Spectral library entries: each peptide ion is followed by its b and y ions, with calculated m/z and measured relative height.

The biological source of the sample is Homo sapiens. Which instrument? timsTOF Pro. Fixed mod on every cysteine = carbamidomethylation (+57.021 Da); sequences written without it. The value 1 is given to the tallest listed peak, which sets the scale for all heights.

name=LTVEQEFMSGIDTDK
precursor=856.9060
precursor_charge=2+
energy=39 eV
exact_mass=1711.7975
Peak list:
1) 363.19 0.81 (y3)
2) 443.25 0.60 (b4)
3) 478.21 0.78 (y4)
4) 571.31 0.54 (b5)
5) 591.30 0.85 (y5)
6) 648.32 0.83 (y6)
7) 735.35 0.87 (y7)
8) 866.39 0.44 (y8)
9) 1013.46 0.80 (y9)
10) 1142.50 0.38 (y10)
11) 1270.56 1.00 (y11)
12) 1399.60 0.48 (y12)
//

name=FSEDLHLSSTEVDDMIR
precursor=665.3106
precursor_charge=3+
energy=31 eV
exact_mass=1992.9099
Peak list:
1) 288.20 0.78 (y2)
2) 419.24 0.34 (y3)
3) 421.71 1.00 (b7++)
4) 534.27 0.86 (y4)
5) 592.26 0.40 (b5)
6) 623.78 0.71 (b11++)
7) 649.30 0.94 (y5)
8) 701.84 0.71 (y12++)
9) 729.32 0.44 (b6)
10) 748.37 0.95 (y6)
11) 815.89 0.73 (y14++)
12) 842.40 0.48 (b7)
13) 877.41 0.46 (y7)
14) 880.41 0.17 (y15++)
15) 923.93 0.62 (y16++)
16) 929.44 0.91 (b8)
17) 1016.47 0.56 (b9)
18) 1065.49 0.61 (y9)
19) 1117.52 0.32 (b10)
20) 1152.52 0.48 (y10)
21) 1246.56 0.33 (b11)
//

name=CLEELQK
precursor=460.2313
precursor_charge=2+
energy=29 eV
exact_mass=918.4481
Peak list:
1) 274.12 0.24 (b2)
2) 275.17 0.28 (y2)
3) 388.26 0.35 (y3)
4) 403.16 0.04 (b3)
5) 517.30 0.44 (y4)
6) 532.21 0.22 (b4)
7) 646.34 1.00 (y5)
8) 759.42 0.16 (y6)
9) 773.35 0.18 (b6)
//

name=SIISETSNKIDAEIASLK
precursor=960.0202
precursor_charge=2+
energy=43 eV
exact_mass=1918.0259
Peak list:
1) 418.27 0.34 (y4)
2) 531.35 0.38 (y5)
3) 660.39 0.62 (y6)
4) 846.46 0.32 (y8)
5) 960.50 1.00 (b9)
6) 1087.64 0.28 (y10)
7) 1188.61 0.40 (b11)
8) 1201.68 0.24 (y11)
9) 1388.69 0.04 (b13)
10) 1389.76 0.48 (y13)
//

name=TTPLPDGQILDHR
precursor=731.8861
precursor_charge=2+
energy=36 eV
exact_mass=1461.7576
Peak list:
1) 810.40 0.42 (b8)
2) 838.45 1.00 (y7)
3) 1050.53 0.55 (y9)
4) 1163.62 0.42 (y10)
5) 1260.67 0.54 (y11)
//

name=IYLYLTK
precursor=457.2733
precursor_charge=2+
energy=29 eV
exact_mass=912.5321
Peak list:
1) 248.16 0.58 (y2)
2) 277.15 0.48 (b2)
3) 361.24 1.00 (y3)
4) 390.24 0.46 (b3)
5) 524.31 0.34 (y4)
6) 637.39 0.64 (y5)
7) 800.46 0.86 (y6)
//

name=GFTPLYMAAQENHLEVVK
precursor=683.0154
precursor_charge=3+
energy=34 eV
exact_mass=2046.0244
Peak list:
1) 345.25 0.40 (y3)
2) 474.29 0.58 (y4)
3) 587.38 0.56 (y5)
4) 684.85 1.00 (y12++)
5) 766.38 0.44 (y13++)
6) 838.48 0.42 (y7)
7) 901.43 0.40 (b16++)
8) 967.52 0.33 (y8)
9) 1095.58 0.40 (y9)
//

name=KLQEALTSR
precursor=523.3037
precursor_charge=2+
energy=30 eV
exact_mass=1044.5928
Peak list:
1) 262.15 0.21 (y2)
2) 363.20 0.23 (y3)
3) 370.24 0.30 (b3)
4) 476.28 0.54 (y4)
5) 547.32 0.36 (y5)
6) 676.36 0.44 (y6)
7) 683.41 0.31 (b6)
8) 804.42 1.00 (y7)
9) 917.51 0.38 (y8)
//